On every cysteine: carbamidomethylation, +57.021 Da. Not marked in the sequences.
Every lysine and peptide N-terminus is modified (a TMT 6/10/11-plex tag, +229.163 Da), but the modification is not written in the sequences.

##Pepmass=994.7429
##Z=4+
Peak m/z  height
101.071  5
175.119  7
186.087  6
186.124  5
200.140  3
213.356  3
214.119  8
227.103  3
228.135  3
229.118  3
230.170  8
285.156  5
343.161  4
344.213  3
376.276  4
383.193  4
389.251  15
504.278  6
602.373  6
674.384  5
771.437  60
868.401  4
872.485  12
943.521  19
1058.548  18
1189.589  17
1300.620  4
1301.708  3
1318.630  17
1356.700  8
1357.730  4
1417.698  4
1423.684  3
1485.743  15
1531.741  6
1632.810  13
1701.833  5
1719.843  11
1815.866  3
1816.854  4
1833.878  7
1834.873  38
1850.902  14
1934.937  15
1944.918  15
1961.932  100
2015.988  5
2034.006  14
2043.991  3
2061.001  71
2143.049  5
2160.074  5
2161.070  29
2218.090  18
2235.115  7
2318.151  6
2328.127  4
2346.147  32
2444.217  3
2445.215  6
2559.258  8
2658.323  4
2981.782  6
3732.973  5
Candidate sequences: {"NHEEEMKEFSNQVVGQ[Deamidated]VNVEMDATPGIDLTR": "80%", "NHEEEMKEFSN[Deamidated]QVVGQVNVEMDATPGIDLTR": "5%", "none of these": "15%"}
The site of the modification is ambiguous.
Protein's organism: Homo sapiens
Fragment annotation (top candidate): 101.071 (immonium Q), 175.119 (y1), 186.124 (y3-H2O^2), 200.140 (QV-CO internal), 214.119 (VN internal), 228.135 (QV internal), 229.118 (Q[Deamidated]V internal), 230.170 (whole tag), 343.161 (Q[Deamidated]VN internal), 344.213 (b1), 383.193 (PGID internal), 389.251 (y3), 504.278 (y4), 674.384 (y6), 771.437 (y7), 868.401 (b5), 872.485 (y8), 943.521 (y9), 1058.548 (y10), 1189.589 (y11), 1300.620 (y12-H2O), 1318.630 (y12), 1356.700 (b7), 1417.698 (y13), 1485.743 (b8), 1531.741 (y14), 1632.810 (b9), 1701.833 (b10-H2O), 1719.843 (b10), 1815.866 (b11-H2O), 1833.878 (b11), 1850.902 (b29^2), 1944.918 (b12-NH3), 1961.932 (b12), 2043.991 (b13-NH3), 2061.001 (b13), 2160.074 (b14), 2318.151 (a16), 2328.127 (b16-H2O), 2346.147 (b16), 2445.215 (b17), 2559.258 (b18), 2658.323 (b19)

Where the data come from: Organism: Homo sapiens. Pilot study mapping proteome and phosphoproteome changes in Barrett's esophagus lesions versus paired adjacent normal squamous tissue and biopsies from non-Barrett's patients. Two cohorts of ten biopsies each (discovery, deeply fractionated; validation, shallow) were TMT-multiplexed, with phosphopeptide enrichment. Sample conditions: material: esophageal biopsy; multiplexed: Barrett's esophagus, paired adjacent normal and non-Barrett's control biopsies. The proteins underwent trypsin digestion. Instrument: Q Exactive HF-X. Multiply charged fragments may be listed at their singly charged m/z, since the data were charge-deconvoluted.